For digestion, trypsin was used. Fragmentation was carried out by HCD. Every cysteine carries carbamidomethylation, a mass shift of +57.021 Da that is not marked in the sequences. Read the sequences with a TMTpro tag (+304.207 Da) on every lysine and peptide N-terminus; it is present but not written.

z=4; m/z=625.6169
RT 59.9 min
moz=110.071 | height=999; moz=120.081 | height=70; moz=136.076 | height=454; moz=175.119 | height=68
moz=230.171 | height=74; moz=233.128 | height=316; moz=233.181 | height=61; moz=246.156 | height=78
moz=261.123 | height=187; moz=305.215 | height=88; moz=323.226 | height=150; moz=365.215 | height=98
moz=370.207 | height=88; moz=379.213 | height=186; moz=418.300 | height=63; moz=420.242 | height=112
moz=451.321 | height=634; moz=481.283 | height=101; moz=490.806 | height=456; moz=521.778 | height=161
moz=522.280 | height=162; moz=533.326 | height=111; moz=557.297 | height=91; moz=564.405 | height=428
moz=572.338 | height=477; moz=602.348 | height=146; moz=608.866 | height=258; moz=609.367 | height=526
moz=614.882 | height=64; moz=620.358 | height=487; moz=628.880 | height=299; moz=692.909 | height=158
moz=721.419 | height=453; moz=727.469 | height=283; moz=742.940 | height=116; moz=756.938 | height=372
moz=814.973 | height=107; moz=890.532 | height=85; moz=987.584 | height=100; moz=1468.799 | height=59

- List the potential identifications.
  KQDYLQGAPYYLK (confidence 0.99)

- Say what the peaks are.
    136.076 immonium Y
  233.128 PY-CO internal
  261.123 PY internal
  305.215 whole tag
  370.207 LQGA internal
  451.321 y1
  490.806 b3²⁺
  564.405 y2
  572.338 b4²⁺
  628.880 b5²⁺
  692.909 b6²⁺
  721.419 b7²⁺
  727.469 y3
  756.938 b8²⁺
  890.532 y4
  987.584 y5

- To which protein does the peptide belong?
  Ubiquitin carboxyl-terminal hydrolase 40 (USP40, Q9NVE5), residues 1147 to 1159.

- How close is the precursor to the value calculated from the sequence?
  The mass error is +1.2 ppm, as the calculated m/z is 625.6161.